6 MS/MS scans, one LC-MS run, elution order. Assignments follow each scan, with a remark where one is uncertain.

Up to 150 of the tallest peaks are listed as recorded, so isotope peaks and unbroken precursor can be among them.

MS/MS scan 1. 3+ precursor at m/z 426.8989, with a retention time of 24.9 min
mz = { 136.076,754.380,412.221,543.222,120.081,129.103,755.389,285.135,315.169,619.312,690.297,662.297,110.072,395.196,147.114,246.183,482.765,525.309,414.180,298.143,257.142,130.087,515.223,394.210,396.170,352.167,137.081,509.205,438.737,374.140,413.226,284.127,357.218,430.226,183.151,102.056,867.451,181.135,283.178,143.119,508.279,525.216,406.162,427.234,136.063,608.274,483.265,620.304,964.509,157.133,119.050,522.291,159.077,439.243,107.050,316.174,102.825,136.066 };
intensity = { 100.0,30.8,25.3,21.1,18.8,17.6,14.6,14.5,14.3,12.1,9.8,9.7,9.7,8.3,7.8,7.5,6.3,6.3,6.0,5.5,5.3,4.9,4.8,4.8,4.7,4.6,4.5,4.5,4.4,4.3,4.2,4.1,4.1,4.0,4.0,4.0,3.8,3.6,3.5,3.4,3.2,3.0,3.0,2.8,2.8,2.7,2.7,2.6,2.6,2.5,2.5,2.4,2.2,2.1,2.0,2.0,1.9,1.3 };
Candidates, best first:
1. KGEPLYS(-h2o)FEVK [75%]
2. KGEPLYSFE(-h2o)VK [15%]
Fragment assignments for the first candidate: imm. E at 102.06 | imm. F at 120.08 | y1-18 at 129.10 | y1-17 at 130.09 | imm. Y at 136.08 | imm. Y 13C at 137.08 | y1 at 147.11 | y2 at 246.18 | int GEP at 284.13 | b3-17 at 298.14 | b3 at 315.17 | b3 13C at 316.17 | y3-18 at 357.22 | b4-18 at 394.21 | b4-17 at 395.20 | b4 at 412.22 | b4 13C at 413.23 | y8(2+) at 482.77 | y8(2+) 13C at 483.27 | b5-17 at 508.28 | int YS(-h2o)FE at 509.21 | y4 at 522.29 | b5 at 525.31 | y6 at 754.38 | y6 13C at 755.39 | y7 at 867.45 | y8 at 964.51

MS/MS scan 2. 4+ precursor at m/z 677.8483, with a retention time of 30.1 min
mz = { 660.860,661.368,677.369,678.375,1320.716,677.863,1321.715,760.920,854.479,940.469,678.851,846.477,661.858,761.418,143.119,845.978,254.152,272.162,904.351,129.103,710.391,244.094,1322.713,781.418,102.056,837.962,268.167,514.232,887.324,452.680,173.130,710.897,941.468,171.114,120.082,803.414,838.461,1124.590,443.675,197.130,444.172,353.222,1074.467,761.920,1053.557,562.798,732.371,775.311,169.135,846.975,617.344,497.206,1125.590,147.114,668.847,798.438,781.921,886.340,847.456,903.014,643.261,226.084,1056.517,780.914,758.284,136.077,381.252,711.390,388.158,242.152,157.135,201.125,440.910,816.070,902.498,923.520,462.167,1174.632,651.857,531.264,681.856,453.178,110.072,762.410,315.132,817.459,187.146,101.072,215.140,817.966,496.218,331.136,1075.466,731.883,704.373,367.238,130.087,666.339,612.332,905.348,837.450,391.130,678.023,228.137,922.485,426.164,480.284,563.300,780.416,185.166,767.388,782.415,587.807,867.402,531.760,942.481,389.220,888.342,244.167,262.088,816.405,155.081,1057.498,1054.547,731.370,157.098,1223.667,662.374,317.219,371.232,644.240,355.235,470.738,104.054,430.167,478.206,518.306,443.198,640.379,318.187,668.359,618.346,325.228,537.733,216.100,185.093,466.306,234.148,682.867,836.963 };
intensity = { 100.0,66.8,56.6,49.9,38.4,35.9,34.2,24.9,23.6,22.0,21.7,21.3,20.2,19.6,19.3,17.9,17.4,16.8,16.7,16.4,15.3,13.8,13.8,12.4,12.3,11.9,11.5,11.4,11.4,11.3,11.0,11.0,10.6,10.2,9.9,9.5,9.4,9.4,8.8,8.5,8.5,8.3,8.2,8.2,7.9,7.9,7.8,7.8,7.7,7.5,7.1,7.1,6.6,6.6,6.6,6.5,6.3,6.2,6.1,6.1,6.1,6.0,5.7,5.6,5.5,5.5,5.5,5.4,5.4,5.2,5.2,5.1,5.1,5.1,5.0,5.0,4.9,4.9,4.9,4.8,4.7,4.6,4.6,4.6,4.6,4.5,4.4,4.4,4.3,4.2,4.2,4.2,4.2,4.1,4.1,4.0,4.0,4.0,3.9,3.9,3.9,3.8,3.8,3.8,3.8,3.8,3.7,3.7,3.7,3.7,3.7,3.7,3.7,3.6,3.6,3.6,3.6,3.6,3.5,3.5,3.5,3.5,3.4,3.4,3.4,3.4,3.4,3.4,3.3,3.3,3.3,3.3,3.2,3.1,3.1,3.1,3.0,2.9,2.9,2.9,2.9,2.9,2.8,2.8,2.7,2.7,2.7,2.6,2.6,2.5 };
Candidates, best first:
1. QADQAM(ox)NELGITVPVAIHADHYGIK isolated at M+1 [98%]
Fragment assignments: a1 at 101.07 | imm. E at 102.06 | imm. M at 104.05 | imm. H at 110.07 | y1-18 at 129.10 | y1-17 at 130.09 | imm. Y at 136.08 | int LG-28 at 143.12 | y1 at 147.11 | int VP-28 at 169.14 | int LG at 171.11 | int TV-28 at 173.13 | int IT-28 at 187.15 | int VP at 197.13 | int TV at 201.13 | int IT at 215.14 | int DQ-28 at 216.10 | int DQ at 244.09 | int GIT-18 at 254.15 | int M(ox)N at 262.09 | int PVA at 268.17 | int GIT at 272.16 | b3 at 315.13 | y3 at 317.22 | int VPVA at 367.24 | int GITV at 371.23 | int PVAI at 381.25 | int M(ox)NE at 391.13 | b4-17 at 426.16 | y12(3+) at 440.91 | b4 at 443.20 | int DQAM(ox) at 462.17 | y8(2+) at 470.74 | y4 at 480.28 | b5-18 at 496.22 | b5-17 at 497.21 | b5 at 514.23 | y10(2+) at 562.80 | y10(2+) 13C at 563.30 | y11(2+) at 612.33 | y5 at 617.34 | y5 13C at 618.35 | b6-18 at 643.26 | b6-17 at 644.24 | y12-18(2+) at 651.86 | y12(2+) at 660.86 | y12(2+) 13C at 661.37 | y13(2+) at 710.39 | y13(2+) 13C at 710.90 | y6 at 732.37 | b7-17 at 758.28 | y14(2+) at 760.92 | y14(2+) 13C at 761.42 | y14(2+) 13C2 at 761.92 | b7 at 775.31 | y7 at 803.41 | y15(2+) at 817.46 | y15(2+) 13C at 817.97 | y16-18(2+) at 836.96 | y16-17(2+) at 837.45 | y16(2+) at 845.98 | y16(2+) 13C at 846.48 | y16(2+) 13C2 at 846.98 | b8-18 at 886.34 | b8-17 at 887.32 | b8 at 904.35 | b8 13C at 905.35 | y8 at 940.47 | y8 13C at 941.47 | y9 at 1053.56 | b10 at 1074.47 | b10 13C at 1075.47 | y10 at 1124.59 | y10 13C at 1125.59 | y11 at 1223.67 | y12 at 1320.72 | y12 13C at 1321.72 | y12 13C2 at 1322.71

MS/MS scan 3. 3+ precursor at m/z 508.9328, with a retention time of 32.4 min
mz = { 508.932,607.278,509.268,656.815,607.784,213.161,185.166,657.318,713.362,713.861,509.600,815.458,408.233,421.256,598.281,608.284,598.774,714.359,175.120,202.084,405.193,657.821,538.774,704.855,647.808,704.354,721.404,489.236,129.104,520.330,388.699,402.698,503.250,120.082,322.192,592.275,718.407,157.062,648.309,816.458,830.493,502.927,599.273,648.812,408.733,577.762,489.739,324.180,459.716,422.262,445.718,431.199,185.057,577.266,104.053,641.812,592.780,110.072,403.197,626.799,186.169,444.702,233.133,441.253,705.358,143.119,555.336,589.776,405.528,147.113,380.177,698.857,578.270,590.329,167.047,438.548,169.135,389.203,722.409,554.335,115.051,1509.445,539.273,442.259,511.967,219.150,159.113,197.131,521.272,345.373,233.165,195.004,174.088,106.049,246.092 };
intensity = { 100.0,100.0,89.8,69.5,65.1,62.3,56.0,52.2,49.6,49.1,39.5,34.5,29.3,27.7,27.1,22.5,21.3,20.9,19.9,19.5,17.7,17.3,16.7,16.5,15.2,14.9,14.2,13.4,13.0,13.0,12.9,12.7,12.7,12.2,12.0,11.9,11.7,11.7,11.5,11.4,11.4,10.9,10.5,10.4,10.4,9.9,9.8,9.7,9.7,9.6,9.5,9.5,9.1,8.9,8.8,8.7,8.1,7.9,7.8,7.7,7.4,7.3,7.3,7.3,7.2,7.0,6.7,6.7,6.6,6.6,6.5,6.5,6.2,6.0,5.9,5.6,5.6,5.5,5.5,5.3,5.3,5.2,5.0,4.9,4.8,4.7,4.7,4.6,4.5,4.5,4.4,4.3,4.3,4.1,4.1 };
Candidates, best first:
1. VLVPVEEGGSVVFR, carrying a calcium ion in place of two protons (+37.947 Da) at an undetermined site [90%]
Fragment assignments: int GG at 115.05 | imm. F at 120.08 | int VP-28 at 169.14 | y1 at 175.12 | a2 at 185.17 | a2 13C at 186.17 | int VP at 197.13 | int GGS at 202.08 | b2 at 213.16 | y2 at 322.19 | y6-17(2+) at 324.18 | y11(3+) at 405.19 | y11(3+) 13C at 405.53 | y3 at 421.26 | y3 13C at 422.26 | y8(2+) at 444.70 | precursor-18(3+) at 502.93 | precursor-17(3+) at 503.25 | precursor(3+) at 508.93 | precursor(3+) 13C at 509.27 | precursor(3+) 13C2 at 509.60 | y4 at 520.33 | y5-17 at 590.33 | y11-18(2+) at 598.28 | y11-17(2+) at 598.77 | y11-17(2+) 13C at 599.27 | y11(2+) at 607.28 | y11(2+) 13C at 607.78 | y11(2+) 13C2 at 608.28 | y12-18(2+) at 647.81 | y12-18(2+) 13C at 648.31 | y12-18(2+) 13C2 at 648.81 | y12(2+) at 656.82 | y12(2+) 13C at 657.32 | y12(2+) 13C2 at 657.82 | y13-18(2+) at 704.35 | y13-17(2+) at 704.86 | y13-17(2+) 13C at 705.36 | y13(2+) at 713.36 | y13(2+) 13C at 713.86 | y13(2+) 13C2 at 714.36 | y7 at 721.40 | y7 13C at 722.41

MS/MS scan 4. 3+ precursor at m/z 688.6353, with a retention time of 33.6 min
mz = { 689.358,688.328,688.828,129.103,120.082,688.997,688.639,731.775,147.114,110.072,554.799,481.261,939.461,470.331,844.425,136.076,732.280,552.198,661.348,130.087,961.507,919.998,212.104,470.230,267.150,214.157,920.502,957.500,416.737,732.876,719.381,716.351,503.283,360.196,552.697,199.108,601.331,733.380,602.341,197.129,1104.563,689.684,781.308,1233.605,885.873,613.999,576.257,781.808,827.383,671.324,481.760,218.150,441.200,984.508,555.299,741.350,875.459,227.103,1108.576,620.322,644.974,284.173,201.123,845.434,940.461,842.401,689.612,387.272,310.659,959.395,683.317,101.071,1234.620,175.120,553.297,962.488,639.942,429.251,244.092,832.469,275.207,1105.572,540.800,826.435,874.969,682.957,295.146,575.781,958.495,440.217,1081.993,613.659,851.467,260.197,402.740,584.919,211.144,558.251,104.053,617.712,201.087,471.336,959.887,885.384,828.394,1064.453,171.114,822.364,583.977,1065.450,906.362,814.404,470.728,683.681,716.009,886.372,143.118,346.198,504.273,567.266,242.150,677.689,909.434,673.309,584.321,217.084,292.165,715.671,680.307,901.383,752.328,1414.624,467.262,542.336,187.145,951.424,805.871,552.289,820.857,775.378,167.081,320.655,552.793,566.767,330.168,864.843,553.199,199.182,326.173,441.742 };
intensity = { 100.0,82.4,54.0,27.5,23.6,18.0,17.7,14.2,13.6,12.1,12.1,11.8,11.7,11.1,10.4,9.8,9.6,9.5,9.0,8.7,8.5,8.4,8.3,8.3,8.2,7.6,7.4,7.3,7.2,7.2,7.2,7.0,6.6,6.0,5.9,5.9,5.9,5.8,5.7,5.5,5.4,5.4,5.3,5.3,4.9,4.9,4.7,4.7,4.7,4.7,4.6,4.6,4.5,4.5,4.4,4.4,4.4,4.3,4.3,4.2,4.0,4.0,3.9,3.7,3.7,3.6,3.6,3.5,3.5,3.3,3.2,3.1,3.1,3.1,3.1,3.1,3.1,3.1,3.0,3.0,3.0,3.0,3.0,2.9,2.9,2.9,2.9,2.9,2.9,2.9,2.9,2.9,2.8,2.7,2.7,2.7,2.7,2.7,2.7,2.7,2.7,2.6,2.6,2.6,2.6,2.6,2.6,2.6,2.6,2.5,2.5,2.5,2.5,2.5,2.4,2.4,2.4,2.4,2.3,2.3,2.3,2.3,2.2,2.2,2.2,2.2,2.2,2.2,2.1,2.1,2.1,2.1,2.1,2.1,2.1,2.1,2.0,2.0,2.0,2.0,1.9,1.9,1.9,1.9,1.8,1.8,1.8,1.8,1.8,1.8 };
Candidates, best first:
1. FFEHNFQDMLDVPSTAK with a calcium ion in place of two protons (+37.947 Da); the site is not settled [90%]
Fragment assignments: imm. Q at 101.07 | imm. M at 104.05 | imm. H at 110.07 | imm. F at 120.08 | y1-18 at 129.10 | y1-17 at 130.09 | y1 at 147.11 | y2-17 at 201.12 | y2 at 218.15 | a2 at 267.15 | b2 at 295.15 | y9(2+) at 481.26 | y9(2+) 13C at 481.76 | y5 at 503.28 | b8(2+) at 552.20 | b8(2+) 13C at 552.70 | b8(2+) 13C2 at 553.20 | b9(2+) at 617.71 | precursor-17(3+) at 682.96 | precursor(3+) at 688.64 | b11(2+) at 731.78 | b11(2+) 13C at 732.28 | y13(2+) at 752.33 | b12(2+) at 781.31 | b12(2+) 13C at 781.81 | y14(2+) at 820.86 | b6 at 822.36 | b14-17(2+) at 864.84 | y15(2+) at 885.38 | b16(2+) at 959.40 | y9 at 961.51

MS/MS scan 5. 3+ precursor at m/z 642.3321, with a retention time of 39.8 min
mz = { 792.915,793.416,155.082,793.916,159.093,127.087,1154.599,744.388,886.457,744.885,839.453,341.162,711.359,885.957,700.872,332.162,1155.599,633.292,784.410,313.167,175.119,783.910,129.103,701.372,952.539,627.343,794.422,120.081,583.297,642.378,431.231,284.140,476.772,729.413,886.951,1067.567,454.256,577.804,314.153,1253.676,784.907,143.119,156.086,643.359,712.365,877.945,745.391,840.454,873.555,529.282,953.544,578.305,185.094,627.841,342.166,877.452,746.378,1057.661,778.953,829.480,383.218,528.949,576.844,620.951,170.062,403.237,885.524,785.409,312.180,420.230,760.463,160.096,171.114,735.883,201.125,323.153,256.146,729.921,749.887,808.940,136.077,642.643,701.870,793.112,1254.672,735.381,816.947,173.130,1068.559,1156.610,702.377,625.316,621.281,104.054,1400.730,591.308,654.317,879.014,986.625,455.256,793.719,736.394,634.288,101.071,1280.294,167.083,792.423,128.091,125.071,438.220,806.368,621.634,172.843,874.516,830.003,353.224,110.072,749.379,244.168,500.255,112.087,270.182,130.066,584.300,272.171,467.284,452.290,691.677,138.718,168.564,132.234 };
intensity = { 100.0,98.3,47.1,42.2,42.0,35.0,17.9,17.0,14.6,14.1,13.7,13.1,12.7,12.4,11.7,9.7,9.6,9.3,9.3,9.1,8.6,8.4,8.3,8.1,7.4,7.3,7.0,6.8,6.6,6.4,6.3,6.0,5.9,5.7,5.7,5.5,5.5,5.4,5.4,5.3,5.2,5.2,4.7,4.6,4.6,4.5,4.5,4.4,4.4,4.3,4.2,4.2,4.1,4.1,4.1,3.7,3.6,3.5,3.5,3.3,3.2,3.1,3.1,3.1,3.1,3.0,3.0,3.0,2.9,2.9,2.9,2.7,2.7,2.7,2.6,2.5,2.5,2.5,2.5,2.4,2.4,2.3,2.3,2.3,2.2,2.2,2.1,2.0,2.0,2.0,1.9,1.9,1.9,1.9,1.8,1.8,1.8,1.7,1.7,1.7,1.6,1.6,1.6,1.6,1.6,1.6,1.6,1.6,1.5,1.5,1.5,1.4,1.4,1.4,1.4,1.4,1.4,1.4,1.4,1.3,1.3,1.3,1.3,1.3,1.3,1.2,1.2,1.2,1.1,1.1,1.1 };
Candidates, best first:
1. GPWPSFVSDIKQEAAHR [99%]
Fragment assignments: imm. Q at 101.07 | imm. H at 110.07 | imm. R-17 at 112.09 | imm. F at 120.08 | a2 at 127.09 | a2 13C at 128.09 | b2 at 155.08 | b2 13C at 156.09 | imm. W at 159.09 | imm. W 13C at 160.10 | int PS-18 at 167.08 | y1 at 175.12 | int PS at 185.09 | int PW-28 at 256.15 | int PW at 284.14 | y2 at 312.18 | a3 at 313.17 | int PSF-18 at 314.15 | b3-18 at 323.15 | int PSF at 332.16 | b3 at 341.16 | b3 13C at 342.17 | y3 at 383.22 | y7(2+) at 420.23 | int PSFV at 431.23 | b4 at 438.22 | y4 at 454.26 | y4 13C at 455.26 | y8(2+) at 476.77 | y14(3+) at 528.95 | y14(3+) 13C at 529.28 | y10(2+) at 577.80 | y10(2+) 13C at 578.31 | y5 at 583.30 | y5 13C at 584.30 | y11(2+) at 627.34 | y11(2+) 13C at 627.84 | int PSFVSD at 633.29 | y12(2+) at 700.87 | y12(2+) 13C at 701.37 | y12(2+) 13C2 at 701.87 | y12(2+) 13C3 at 702.38 | y6 at 711.36 | y6 13C at 712.37 | y13-18(2+) at 735.38 | y13-18(2+) 13C at 735.88 | y13(2+) at 744.39 | y13(2+) 13C at 744.89 | y13(2+) 13C2 at 745.39 | y14-18(2+) at 783.91 | y14-18(2+) 13C at 784.41 | y14-18(2+) 13C2 at 784.91 | y14-18(2+) 13C3 at 785.41 | y14(2+) at 792.92 | y14(2+) 13C at 793.42 | y14(2+) 13C2 at 793.92 | y14(2+) 13C3 at 794.42 | y7 at 839.45 | y7 13C at 840.45 | y15(2+) at 885.96 | y15(2+) 13C at 886.46 | y15(2+) 13C2 at 886.95 | y8 at 952.54 | y8 13C at 953.54 | y9 at 1067.57 | y10 at 1154.60 | y10 13C at 1155.60 | y10 13C2 at 1156.61 | y11 at 1253.68 | y11 13C at 1254.67 | y12 at 1400.73

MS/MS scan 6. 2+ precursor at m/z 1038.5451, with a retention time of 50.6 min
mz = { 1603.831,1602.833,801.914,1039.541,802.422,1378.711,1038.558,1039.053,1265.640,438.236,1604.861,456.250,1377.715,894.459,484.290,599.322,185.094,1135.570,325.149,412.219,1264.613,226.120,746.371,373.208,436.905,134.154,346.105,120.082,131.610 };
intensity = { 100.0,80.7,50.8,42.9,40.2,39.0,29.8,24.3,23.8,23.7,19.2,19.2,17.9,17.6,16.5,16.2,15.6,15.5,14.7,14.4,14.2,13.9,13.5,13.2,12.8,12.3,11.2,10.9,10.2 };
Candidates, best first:
1. LGTTTPQLEEIFFDVTHK [90%]
Fragment assignments: imm. F at 120.08 | int PQ at 226.12 | b4 at 373.21 | b5-18 at 456.25 | y4 at 484.29 | y5 at 599.32 | y6 at 746.37 | y13(2+) at 801.91 | y13(2+) 13C at 802.42 | y15-17(2+) at 894.46 | y9 at 1135.57 | y10 at 1264.61 | y11 at 1377.72 | y13 at 1602.83 | y13 13C at 1603.83

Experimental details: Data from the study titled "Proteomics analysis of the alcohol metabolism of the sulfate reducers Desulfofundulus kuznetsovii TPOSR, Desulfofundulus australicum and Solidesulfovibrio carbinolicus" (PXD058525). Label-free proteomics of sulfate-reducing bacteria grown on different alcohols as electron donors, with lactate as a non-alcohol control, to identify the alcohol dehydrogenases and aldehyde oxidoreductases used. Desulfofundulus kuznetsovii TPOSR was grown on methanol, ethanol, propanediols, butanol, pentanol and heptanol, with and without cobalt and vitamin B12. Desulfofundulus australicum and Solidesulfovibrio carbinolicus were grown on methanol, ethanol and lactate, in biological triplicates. Sample conditions: material: cells; genotype: wild type; treatment: electron donor: methanol; dose: 20 mM; medium: sulfate basal medium with cobalt and vitamin B12; time: mid-exponential phase. Digest: trypsin. Acquisition: HCD on Orbitrap Exploris 480.